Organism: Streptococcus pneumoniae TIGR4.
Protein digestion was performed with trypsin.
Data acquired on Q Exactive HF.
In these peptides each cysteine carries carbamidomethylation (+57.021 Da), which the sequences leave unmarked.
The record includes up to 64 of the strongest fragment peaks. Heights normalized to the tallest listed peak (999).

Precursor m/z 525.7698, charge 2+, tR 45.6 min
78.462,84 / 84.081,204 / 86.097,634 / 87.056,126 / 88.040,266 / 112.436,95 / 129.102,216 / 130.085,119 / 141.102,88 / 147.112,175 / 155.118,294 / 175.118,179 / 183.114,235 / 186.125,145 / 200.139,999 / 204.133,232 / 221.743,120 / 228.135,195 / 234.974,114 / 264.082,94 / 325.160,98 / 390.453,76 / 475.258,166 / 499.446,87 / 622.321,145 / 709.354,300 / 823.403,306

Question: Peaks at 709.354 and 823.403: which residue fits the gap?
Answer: Subtraction gives 114.049, which matches the residue mass of asparagine (N) (114.043).

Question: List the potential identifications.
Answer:
  NLNSFSNVR (confidence 0.99)

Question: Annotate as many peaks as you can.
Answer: 175.12 [y(1)], 475.26 [y(4)], 622.32 [y(5)], 709.35 [y(6)], 823.40 [y(7)], 228.14 [b(2)], 87.06 [a(1)], 200.14 [a(2)], 86.10 [L/I immonium]